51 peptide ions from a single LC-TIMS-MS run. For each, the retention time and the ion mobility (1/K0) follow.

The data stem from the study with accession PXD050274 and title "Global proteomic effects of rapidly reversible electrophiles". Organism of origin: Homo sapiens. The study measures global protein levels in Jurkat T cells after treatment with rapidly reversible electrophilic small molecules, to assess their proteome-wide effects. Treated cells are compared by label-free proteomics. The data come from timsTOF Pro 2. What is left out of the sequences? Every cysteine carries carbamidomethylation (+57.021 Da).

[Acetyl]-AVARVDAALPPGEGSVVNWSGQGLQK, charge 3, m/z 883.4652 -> 1/K0 1.115, RT 39.4 min
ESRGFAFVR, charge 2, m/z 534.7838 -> 1/K0 0.848, RT 26.2 min
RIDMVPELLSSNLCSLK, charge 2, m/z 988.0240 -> 1/K0 1.148, RT 41.7 min
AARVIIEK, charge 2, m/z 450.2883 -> 1/K0 0.796, RT 17.4 min
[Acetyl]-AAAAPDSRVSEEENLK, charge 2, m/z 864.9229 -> 1/K0 1.105, RT 24.1 min
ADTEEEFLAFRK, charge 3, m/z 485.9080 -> 1/K0 0.773, RT 31.0 min
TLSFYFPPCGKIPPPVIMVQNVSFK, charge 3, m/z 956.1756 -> 1/K0 1.014, RT 47.9 min
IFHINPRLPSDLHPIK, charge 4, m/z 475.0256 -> 1/K0 0.812, RT 31.1 min
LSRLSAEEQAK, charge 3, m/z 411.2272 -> 1/K0 0.716, RT 16.6 min
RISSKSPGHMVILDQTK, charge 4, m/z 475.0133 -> 1/K0 0.807, RT 21.2 min
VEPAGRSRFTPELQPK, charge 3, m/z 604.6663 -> 1/K0 0.854, RT 22.6 min
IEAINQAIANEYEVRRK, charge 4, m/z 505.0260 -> 1/K0 0.762, RT 28.3 min
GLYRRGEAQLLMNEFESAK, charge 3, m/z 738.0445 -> 1/K0 0.902, RT 34.2 min
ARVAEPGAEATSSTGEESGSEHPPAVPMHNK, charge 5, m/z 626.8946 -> 1/K0 0.925, RT 20.9 min
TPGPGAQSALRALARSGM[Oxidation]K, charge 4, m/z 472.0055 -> 1/K0 0.754, RT 26.3 min
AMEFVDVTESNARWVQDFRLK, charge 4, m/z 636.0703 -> 1/K0 0.884, RT 41.2 min
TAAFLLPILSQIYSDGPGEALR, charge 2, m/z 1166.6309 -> 1/K0 1.242, RT 56.4 min
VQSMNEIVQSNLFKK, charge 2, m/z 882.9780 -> 1/K0 1.091, RT 33.4 min
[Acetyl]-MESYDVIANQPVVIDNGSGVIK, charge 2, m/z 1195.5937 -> 1/K0 1.269, RT 44.5 min
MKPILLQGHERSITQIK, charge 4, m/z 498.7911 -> 1/K0 0.805, RT 25.8 min
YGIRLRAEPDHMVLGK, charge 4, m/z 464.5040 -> 1/K0 0.782, RT 27.1 min
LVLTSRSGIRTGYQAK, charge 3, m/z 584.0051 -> 1/K0 0.884, RT 22.2 min
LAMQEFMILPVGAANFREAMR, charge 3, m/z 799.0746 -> 1/K0 1.062, RT 46.8 min
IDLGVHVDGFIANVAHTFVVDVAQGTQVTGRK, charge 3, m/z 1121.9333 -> 1/K0 1.265, RT 52.1 min
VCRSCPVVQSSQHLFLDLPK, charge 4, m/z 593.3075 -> 1/K0 0.888, RT 33.5 min
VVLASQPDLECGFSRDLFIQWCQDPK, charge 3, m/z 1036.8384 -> 1/K0 0.999, RT 44.3 min
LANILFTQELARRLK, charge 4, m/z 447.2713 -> 1/K0 0.722, RT 36.2 min
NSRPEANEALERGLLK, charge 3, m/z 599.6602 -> 1/K0 0.873, RT 25.0 min
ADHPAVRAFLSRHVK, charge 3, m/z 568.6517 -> 1/K0 0.834, RT 21.4 min
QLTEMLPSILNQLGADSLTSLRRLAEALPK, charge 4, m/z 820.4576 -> 1/K0 1.008, RT 56.7 min
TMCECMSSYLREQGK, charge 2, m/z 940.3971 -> 1/K0 1.120, RT 28.3 min
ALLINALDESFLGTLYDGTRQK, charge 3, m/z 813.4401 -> 1/K0 1.053, RT 49.8 min
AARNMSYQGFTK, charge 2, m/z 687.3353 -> 1/K0 0.954, RT 21.4 min
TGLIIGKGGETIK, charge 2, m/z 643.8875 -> 1/K0 0.984, RT 25.3 min
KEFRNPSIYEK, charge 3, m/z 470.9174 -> 1/K0 0.765, RT 18.8 min
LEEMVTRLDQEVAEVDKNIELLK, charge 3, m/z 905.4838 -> 1/K0 1.105, RT 46.1 min
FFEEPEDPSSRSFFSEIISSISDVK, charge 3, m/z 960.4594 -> 1/K0 1.014, RT 53.3 min
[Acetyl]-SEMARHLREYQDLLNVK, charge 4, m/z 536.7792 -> 1/K0 0.833, RT 30.7 min
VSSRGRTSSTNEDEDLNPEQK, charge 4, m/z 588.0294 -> 1/K0 0.829, RT 16.3 min
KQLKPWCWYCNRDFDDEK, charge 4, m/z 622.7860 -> 1/K0 0.896, RT 29.3 min
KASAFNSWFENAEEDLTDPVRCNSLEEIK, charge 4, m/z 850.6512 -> 1/K0 1.007, RT 43.7 min
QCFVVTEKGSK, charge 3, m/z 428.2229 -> 1/K0 0.731, RT 19.5 min
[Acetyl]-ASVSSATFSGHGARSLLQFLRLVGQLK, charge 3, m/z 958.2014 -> 1/K0 1.186, RT 49.4 min
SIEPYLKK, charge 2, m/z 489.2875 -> 1/K0 0.834, RT 21.2 min
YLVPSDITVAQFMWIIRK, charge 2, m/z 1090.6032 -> 1/K0 1.265, RT 50.6 min
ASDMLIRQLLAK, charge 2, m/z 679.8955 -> 1/K0 0.973, RT 36.8 min
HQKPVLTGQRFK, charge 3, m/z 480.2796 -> 1/K0 0.802, RT 15.7 min
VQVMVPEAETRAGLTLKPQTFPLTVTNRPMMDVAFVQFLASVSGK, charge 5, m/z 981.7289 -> 1/K0 1.162, RT 50.8 min
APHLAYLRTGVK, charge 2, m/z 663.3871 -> 1/K0 0.965, RT 23.0 min
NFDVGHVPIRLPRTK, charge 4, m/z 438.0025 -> 1/K0 0.715, RT 29.4 min
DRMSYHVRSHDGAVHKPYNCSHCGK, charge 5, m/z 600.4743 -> 1/K0 0.833, RT 14.3 min